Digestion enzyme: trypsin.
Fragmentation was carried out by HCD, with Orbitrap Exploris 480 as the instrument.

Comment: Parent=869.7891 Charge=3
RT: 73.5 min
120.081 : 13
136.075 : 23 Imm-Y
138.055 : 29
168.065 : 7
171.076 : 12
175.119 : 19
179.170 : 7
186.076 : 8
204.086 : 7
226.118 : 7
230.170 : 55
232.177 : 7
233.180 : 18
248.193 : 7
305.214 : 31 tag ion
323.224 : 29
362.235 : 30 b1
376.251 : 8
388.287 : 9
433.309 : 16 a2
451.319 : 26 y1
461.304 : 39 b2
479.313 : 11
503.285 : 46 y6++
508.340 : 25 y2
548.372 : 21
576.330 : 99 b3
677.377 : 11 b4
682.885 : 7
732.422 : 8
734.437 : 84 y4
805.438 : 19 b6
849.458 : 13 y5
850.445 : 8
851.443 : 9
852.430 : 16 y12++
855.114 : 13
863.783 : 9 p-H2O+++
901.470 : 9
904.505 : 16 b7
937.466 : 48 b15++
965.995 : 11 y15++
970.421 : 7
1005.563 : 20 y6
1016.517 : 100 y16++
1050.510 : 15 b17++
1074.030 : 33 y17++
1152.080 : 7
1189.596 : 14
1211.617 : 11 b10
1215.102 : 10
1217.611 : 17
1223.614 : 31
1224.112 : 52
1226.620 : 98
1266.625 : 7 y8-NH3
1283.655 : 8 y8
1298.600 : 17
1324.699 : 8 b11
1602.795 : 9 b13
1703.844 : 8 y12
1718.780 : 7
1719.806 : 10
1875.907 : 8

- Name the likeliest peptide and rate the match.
  [TMTpro]-GVN[Deamidated]TGAVGSYIYDRDPEGK[TMTpro]
Match confidence: 99%